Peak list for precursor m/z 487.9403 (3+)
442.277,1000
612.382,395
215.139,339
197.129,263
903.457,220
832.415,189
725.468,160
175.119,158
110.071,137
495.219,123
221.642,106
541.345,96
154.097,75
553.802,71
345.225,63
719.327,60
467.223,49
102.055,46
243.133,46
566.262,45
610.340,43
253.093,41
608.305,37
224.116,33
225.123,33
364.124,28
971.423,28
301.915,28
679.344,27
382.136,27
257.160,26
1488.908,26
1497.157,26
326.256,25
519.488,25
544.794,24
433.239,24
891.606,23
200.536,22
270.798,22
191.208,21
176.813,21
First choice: ELIEDHLAVPAVR (99%)
Formula: C65H108N18O20
Matched intensity: 85%
Bond coverage: 8 of 12
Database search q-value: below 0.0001
Measured neutral mass: 1460.799 Da
Order not shown by the fragments: E1-L2, E4-H6, A11-V12
Peak identities: a1+ (102.055), immonium H (110.071), y1+ (175.119), int(VP) (197.129), a2+ (215.139), y4++ (221.642), b2-H2O+ (225.123), b2+ (243.133), int(DH) (253.093), y2-NH3+ (257.160), y3+ (345.225), int(EDH-H2O) (364.124), int(EDH) (382.136), y4+ (442.277), int(IEDH) (495.219), y5+ (541.345), y10-H2O++ (544.794), y10++ (553.802), y11++ (610.340), y6+ (612.382), y7+ (725.468), b7-H2O+ (832.415), b8-H2O+ (903.457)

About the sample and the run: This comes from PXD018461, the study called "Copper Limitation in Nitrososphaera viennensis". Source species: Nitrososphaera viennensis EN76. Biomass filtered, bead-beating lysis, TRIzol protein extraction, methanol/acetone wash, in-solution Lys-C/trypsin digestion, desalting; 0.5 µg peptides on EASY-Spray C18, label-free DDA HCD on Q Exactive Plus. Sample details: strain: EN76; material: cells; treatment: copper limitation (TETA chelator); time: 13 days; extract: TRIzol protein extract. Digestion was done with trypsin. Tandem mass spectra were obtained on Q Exactive Plus. Processing: isotope clusters collapsed and converted to charge 1; other peaks left as measured.